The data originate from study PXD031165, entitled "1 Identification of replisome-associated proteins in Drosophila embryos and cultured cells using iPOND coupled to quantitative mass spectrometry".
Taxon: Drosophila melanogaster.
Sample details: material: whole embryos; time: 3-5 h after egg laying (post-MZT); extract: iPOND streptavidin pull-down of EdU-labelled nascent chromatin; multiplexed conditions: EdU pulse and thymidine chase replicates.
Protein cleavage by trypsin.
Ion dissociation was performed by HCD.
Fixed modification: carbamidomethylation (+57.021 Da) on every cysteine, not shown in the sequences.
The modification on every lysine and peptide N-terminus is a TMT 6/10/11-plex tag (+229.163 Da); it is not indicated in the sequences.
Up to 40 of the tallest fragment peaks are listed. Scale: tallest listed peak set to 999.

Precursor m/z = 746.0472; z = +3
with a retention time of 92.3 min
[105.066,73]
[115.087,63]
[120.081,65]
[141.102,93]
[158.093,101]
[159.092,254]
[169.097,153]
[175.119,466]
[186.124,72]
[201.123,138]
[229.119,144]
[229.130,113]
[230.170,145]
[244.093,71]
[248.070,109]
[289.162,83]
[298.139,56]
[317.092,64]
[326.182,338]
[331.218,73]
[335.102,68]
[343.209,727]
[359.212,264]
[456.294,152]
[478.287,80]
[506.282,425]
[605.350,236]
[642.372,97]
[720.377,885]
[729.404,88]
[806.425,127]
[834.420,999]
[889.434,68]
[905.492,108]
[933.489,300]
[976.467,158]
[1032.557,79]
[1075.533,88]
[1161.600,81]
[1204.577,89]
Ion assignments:
m/z 175.119: y1 +R
m/z 343.209: y3 +PA
m/z 456.294: y4 +I
m/z 642.372: y5 +W
m/z 729.404: y6 +S
m/z 889.434: y7 +C
m/z 976.467: y8 +S
m/z 1075.533: y9 +V
m/z 1204.577: y10 +E
m/z 359.212: b1 +E
m/z 506.282: b2 +F
m/z 605.350: b3 +V
m/z 720.377: b4 +D
m/z 834.420: b5 +N
m/z 933.489: b6 +V
m/z 1032.557: b7 +V
m/z 1161.600: b8 +E
m/z 158.093: y1-NH3
m/z 229.130: y2-NH3
m/z 326.182: y3-NH3
m/z 331.218: a1
m/z 478.287: a2
m/z 806.425: a5
m/z 905.492: a6
m/z 141.102: internal PA-CO
m/z 169.097: internal PA
m/z 201.123: internal VE-CO
m/z 229.119: internal VE
m/z 248.070: internal SC
m/z 317.092: internal SCS-H2O
m/z 335.102: internal SCS
m/z 120.081: imm(F)
m/z 159.092: imm(W)
m/z 230.170: tag ion
Peptide: EFVDNVVEVSCSWIPAR
Reliability: 99%
Lower-ranked matches: none in contention
Elemental formula: C97[13C]4H155N24[15N]O30S; Calculated mass: 2235.1197 Da; Error: +0.0 ppm; Intensity explained: 95%; Cleavages seen: 15 of 16; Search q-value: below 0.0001; Precursor neutral mass: 2235.120 Da